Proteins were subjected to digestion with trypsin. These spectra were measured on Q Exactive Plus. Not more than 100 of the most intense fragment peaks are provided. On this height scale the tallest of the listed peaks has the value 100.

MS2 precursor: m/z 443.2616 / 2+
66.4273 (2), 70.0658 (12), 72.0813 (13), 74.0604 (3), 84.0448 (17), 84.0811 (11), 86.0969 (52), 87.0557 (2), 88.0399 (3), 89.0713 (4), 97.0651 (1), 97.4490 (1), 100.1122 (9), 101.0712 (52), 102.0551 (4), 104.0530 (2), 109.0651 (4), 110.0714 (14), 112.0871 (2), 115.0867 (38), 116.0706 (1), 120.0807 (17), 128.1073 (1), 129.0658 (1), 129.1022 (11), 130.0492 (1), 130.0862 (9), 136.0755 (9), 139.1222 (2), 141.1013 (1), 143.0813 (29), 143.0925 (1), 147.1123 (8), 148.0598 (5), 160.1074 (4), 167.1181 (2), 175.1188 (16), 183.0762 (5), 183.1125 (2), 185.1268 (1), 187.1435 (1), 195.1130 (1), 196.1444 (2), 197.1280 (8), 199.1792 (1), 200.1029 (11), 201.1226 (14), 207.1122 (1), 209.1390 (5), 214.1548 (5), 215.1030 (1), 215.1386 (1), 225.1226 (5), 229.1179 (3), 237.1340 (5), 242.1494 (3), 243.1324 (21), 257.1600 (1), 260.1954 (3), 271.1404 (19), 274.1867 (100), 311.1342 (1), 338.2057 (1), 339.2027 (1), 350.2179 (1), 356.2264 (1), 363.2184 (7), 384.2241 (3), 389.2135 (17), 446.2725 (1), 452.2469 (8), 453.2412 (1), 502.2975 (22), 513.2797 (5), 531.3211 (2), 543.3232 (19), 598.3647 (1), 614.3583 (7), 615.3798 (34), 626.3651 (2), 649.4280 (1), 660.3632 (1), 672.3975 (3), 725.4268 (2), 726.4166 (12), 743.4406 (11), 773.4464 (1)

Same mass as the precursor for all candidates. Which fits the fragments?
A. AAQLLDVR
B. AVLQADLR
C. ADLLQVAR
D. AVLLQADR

AAQLLDVR, candidate A. In terms of matched b and y ions, the counts are 9 for A, 1 for B, 1 for C and 1 for D.

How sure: 99%
Fragment matches: 72.0813 immonium V, 84.0448 immonium Q-NH3, 86.0969 immonium L/I, 88.0399 immonium D, 101.0712 immonium Q, 112.0871 immonium R-NH3, 115.0867 a2, 143.0813 b2, 175.1188 y1, 200.1029 internal-AQ, 201.1226 internal-LD-CO, 214.1548 internal-QL-CO, 215.1030 internal-DV, 229.1179 internal-LD, 242.1494 internal-QL, 257.1600 y2-NH3, 271.1404 b3, 274.1867 y2, 356.2264 a4, 363.2184 y6-H2O++, 384.2241 b4, 389.2135 y3, 502.2975 y4, 615.3798 y5, 725.4268 y6-H2O, 726.4166 y6-NH3, 743.4406 y6